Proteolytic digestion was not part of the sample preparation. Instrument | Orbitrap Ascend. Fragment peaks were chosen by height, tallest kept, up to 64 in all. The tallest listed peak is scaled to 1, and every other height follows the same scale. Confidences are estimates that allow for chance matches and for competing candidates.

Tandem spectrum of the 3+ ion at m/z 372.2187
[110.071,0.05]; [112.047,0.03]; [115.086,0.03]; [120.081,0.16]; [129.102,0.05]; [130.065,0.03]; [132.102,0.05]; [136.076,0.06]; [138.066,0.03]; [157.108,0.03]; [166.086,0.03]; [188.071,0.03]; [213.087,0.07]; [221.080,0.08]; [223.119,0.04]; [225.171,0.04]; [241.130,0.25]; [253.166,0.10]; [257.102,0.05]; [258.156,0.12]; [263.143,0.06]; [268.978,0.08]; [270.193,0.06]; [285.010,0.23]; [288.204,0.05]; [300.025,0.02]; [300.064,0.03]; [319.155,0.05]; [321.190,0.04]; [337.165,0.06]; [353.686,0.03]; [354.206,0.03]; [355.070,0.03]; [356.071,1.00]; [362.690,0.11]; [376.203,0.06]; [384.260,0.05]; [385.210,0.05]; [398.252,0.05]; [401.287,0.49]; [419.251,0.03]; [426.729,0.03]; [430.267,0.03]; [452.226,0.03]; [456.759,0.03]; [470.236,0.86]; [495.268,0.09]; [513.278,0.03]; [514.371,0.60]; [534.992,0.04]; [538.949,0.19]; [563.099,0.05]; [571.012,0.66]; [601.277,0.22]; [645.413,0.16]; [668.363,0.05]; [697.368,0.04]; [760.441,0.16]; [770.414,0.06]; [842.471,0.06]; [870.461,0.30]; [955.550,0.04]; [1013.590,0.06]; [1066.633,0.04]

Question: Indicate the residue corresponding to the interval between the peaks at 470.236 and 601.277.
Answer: The distance between the peaks is 131.041, which fits the residue mass of methionine (M), 131.040.

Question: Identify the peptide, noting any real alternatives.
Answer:
1) TRPDMIRIL [firm, 99%]

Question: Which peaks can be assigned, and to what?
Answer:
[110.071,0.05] [?]; [112.047,0.03] [?]; [115.086,0.03] [?]; [120.081,0.16] [?]; [129.102,0.05] [?]; [130.065,0.03] [?]; [132.102,0.05] [y1]; [136.076,0.06] [?]; [138.066,0.03] [?]; [157.108,0.03] [?]; [166.086,0.03] [?]; [188.071,0.03] [?]; [213.087,0.07] [PD internal]; [221.080,0.08] [?]; [223.119,0.04] [?]; [225.171,0.04] [?]; [241.130,0.25] [b2-NH3]; [253.166,0.10] [?]; [257.102,0.05] [?]; [258.156,0.12] [b2]; [263.143,0.06] [?]; [268.978,0.08] [?]; [270.193,0.06] [IR internal]; [285.010,0.23] [?]; [288.204,0.05] [?]; [300.025,0.02] [?]; [300.064,0.03] [?]; [319.155,0.05] [?]; [321.190,0.04] [?]; [337.165,0.06] [?]; [353.686,0.03] [?]; [354.206,0.03] [?]; [355.070,0.03] [?]; [356.071,1.00] [?]; [362.690,0.11] [?]; [376.203,0.06] [?]; [384.260,0.05] [y3-NH3]; [385.210,0.05] [?]; [398.252,0.05] [?]; [401.287,0.49] [y3]; [419.251,0.03] [?]; [426.729,0.03] [b7-H2O^2]; [430.267,0.03] [?]; [452.226,0.03] [b4-H2O]; [456.759,0.03] [?]; [470.236,0.86] [b4]; [495.268,0.09] [?]; [513.278,0.03] [?]; [514.371,0.60] [y4]; [534.992,0.04] [?]; [538.949,0.19] [?]; [563.099,0.05] [?]; [571.012,0.66] [?]; [601.277,0.22] [b5]; [645.413,0.16] [y5]; [668.363,0.05] [?]; [697.368,0.04] [?]; [760.441,0.16] [y6]; [770.414,0.06] [?]; [842.471,0.06] [a7]; [870.461,0.30] [b7]; [955.550,0.04] [?]; [1013.590,0.06] [y8]; [1066.633,0.04] [?]

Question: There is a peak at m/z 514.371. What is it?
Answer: mz=514.371; ion=y4; description=the last 4 residues (IRIL), charge 1+

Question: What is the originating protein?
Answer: Protein DOP1A (DOP1A, Q5JWR5), residues 262 to 270.

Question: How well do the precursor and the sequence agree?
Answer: The deviation from the calculated m/z of 372.2182 is +1.3 ppm.

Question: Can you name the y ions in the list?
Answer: y1, y3, y4, y5, y6 and y8.